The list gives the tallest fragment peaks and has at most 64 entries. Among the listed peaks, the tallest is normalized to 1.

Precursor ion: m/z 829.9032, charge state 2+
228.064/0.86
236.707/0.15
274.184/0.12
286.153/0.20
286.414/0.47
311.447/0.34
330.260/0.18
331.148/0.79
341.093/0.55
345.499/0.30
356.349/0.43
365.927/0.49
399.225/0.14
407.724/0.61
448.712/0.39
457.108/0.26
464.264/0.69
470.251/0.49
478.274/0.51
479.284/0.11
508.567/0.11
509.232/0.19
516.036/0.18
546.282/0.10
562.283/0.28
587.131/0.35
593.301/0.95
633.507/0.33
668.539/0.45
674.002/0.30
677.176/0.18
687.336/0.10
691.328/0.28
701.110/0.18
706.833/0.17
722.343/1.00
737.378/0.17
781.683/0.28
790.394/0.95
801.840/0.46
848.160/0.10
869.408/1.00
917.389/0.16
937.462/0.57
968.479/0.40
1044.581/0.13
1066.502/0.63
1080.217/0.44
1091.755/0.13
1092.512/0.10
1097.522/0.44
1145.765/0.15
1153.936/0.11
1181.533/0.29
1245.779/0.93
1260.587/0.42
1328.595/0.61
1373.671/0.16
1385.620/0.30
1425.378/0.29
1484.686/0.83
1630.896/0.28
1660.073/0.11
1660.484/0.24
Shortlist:
1. DAVLYEVFEDFGVR (0.99)
Mods: none
Theoretical neutral mass: 1657.7988 Da
Precursor mass error: -4.2 ppm
Intensity explained: 42%
Organism: Bombyx mori
Stretches of unproven order: D1-V3
Marked peaks: 274.18 is y2; 399.23 is b4; 478.27 is y4; 562.28 is b5; 593.30 is y5; 687.34 is y11++; 691.33 is b6; 722.34 is y6; 790.39 is b7; 869.41 is y7; 937.46 is b8; 968.48 is y8; 1066.50 is b9; 1097.52 is y9; 1181.53 is b10; 1260.59 is y10; 1328.60 is b11; 1373.67 is y11; 1385.62 is b12; 1484.69 is b13

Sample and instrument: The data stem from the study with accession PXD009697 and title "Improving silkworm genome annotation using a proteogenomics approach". The material is from Bombyx mori. The proteins were cleaved with trypsin. MS used: LTQ Orbitrap.